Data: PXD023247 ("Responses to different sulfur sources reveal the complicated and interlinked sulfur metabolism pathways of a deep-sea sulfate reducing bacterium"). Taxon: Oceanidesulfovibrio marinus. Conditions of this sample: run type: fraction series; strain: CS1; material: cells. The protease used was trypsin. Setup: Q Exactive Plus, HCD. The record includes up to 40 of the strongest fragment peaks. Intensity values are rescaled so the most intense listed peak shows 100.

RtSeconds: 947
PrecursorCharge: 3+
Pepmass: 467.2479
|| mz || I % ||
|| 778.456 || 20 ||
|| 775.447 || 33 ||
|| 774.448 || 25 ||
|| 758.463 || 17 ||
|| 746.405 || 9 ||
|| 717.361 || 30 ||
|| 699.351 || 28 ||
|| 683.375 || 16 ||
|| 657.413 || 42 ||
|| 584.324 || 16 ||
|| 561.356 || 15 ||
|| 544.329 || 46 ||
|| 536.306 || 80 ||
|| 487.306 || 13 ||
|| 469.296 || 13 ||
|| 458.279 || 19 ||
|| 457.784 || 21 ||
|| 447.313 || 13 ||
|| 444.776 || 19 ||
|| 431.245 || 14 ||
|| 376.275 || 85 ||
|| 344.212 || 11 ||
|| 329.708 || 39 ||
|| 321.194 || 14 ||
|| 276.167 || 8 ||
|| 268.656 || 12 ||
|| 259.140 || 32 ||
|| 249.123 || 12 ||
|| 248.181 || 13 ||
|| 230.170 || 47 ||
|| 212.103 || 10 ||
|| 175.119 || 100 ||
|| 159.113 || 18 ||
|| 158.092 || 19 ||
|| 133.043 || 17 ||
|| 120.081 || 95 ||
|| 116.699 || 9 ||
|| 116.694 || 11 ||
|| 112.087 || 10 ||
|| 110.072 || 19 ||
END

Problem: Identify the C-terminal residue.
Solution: K, lysine.

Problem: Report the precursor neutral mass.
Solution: Subtract 1.00728 from the m/z and multiply the result by 3: 1398.722 Da.

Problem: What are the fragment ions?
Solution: 376.275 = y1 +K[+229.1629] | 536.306 = y2 +C[+57.0215] | 268.656 = y2(2+) | 683.375 = y3 +F | 487.306 = b2 +EK[+229.1629] | 717.361 = b4 +DD | 469.296 = b2-18 | 584.324 = b3-18 | 699.351 = b4-18 | 120.081 = imm F | 133.043 = imm C(cam) | 230.170 = whole tag

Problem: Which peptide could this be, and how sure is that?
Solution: EK[+229.1629]DDFC[+57.0215]K[+229.1629] [fairly high, 95%]

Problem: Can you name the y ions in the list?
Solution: y1, y2 and y3.

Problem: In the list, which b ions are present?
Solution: b2 and b4.